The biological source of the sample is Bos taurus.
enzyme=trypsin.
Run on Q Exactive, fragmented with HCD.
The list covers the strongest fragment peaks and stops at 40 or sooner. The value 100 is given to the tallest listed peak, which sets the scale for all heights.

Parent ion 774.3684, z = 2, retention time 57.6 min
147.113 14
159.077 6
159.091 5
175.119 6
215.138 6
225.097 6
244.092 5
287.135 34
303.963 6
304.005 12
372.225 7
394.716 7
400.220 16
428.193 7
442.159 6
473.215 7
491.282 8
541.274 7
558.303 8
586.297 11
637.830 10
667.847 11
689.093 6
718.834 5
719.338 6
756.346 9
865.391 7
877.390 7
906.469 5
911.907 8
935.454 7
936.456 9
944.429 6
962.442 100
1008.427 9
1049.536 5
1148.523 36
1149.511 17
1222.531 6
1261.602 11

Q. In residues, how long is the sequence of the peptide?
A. Residues: 15.

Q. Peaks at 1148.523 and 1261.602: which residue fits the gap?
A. Gap: 113.079 | Match: leucine or isoleucine (L/I) | Residue mass: 113.084

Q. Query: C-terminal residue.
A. Lysine, symbol K.

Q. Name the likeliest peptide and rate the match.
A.
1. TGQIWPSDGDSLSGK	confident

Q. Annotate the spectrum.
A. y1 at 147.113, b2 at 159.077, immonium W at 159.091, b3 at 287.135, a4 at 372.225, b4 at 400.220, y10-NH3++ at 473.215, y5 at 491.282, a5 at 558.303, b5 at 586.297, y9 at 865.391, y10-H2O at 944.429, y10 at 962.442, y11 at 1148.523, y12 at 1261.602

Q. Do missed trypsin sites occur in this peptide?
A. No missed cleavages.

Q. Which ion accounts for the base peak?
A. Ion y10 is the peak at m/z 962.442: the last 10 residues (PSDGDSLSGK), charge 1+.

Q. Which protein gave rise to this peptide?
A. BCR activator of RhoGEF and GTPase (BCR, A0A3Q1M4M7), residues 417 to 431.